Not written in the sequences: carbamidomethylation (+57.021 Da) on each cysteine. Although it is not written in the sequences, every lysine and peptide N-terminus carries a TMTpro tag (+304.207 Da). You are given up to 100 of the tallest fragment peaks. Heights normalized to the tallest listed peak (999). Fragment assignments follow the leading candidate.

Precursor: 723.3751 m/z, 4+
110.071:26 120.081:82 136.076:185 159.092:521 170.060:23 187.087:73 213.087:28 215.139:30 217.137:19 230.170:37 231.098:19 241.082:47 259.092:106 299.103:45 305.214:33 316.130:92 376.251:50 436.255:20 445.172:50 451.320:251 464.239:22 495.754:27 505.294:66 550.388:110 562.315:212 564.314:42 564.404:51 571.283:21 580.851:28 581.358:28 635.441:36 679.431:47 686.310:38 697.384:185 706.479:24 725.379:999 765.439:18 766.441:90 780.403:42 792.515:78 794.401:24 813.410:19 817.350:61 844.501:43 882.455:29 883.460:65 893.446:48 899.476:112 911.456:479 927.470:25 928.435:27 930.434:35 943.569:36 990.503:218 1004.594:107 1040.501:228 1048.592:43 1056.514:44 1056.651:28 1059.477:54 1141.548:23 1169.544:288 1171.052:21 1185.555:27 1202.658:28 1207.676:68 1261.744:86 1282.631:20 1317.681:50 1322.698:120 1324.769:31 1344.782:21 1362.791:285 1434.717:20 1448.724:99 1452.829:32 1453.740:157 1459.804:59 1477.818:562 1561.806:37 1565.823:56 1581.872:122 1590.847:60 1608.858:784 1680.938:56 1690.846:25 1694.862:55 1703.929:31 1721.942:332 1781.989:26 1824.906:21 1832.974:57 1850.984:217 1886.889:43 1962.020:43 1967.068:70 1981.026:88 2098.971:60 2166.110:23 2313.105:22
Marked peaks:
451.32: y1
550.39: y2
679.43: y3
792.52: y4
1004.59: y6
580.85: y7^2
1261.74: y8
1362.79: y9
1477.82: y10
1608.86: y11
1721.94: y12
1850.98: y13
2166.11: y15
376.25: b1
505.29: b2
562.32: b3
725.38: b4
911.46: b5
1040.50: b6
1169.54: b7
1282.63: b8
1886.89: b13
2098.97: b15
1171.05: b17^2
1344.78: y9-H2O
1459.80: y10-H2O
1590.85: y11-H2O
1703.93: y12-H2O
1832.97: y13-H2O
1962.02: y14-H2O
893.45: b5-H2O
697.38: a4
883.46: a5
1141.55: a7
213.09: int(PD)
231.10: int(EE-CO)
241.08: int(EE-H2O)
259.09: int(EE)
316.13: int(WE)
445.17: int(WEE)
136.08: Imm-Y
159.09: Imm-W
305.21: cleaved tag
Candidate: AEGYWEELMDTTRPDIEVK
Certainty: 0.99
Elemental formula: C116[13C]14H202N26[15N]4O41S
Calculated mass: 2889.4716 Da
Precursor mass error: -0.1 ppm
Organism: Rattus norvegicus
Probable co-eluting peptide: VVGFHVLGPNAGEVTQGFAAALK (4+, m/z 723.42): y2 564.40, y3 635.44, y4 706.48, b5 844.50, b6 943.57, b7 1056.65, b10 1324.77, b12 1452.83, b13 1581.87, b14 1680.94, b15 1781.99, b17 1967.07

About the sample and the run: The sample was obtained from Rattus norvegicus. The enzyme used for digestion was trypsin. The instrument was Q Exactive HF.